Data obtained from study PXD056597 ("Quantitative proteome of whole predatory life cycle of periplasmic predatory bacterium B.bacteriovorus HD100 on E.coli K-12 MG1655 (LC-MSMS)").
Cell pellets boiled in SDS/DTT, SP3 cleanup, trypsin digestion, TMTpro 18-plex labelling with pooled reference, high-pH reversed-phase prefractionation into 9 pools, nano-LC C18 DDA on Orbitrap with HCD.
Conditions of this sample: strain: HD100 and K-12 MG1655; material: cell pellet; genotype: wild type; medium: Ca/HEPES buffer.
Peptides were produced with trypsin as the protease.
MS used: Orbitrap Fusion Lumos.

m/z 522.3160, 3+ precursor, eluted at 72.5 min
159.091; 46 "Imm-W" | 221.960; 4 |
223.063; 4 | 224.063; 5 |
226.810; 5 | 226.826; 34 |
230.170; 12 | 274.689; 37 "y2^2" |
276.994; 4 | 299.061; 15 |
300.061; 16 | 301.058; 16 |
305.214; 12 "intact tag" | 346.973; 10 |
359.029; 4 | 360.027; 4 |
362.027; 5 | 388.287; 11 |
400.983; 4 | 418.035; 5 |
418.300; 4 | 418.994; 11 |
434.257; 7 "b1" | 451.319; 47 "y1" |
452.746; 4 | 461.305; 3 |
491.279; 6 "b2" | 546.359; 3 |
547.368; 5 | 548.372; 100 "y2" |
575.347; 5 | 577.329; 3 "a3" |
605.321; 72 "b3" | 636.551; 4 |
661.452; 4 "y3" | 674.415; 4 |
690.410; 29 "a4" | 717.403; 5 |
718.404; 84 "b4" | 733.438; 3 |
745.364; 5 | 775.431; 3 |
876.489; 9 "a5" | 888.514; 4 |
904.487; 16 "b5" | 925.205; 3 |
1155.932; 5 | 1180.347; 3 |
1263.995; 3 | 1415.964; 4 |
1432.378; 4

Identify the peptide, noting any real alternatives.
[TMTpro]-EGNIWIPK[TMTpro]
Assignment confidence: confident

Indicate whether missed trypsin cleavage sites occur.
None present.

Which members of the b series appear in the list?
b1, b2, b3, b4 and b5.

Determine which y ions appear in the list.
y1, y2 and y3.

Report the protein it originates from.
Peptidase C1A papain C-terminal domain-containing protein (Bd3247, Q6MIB8), residues 401 to 408.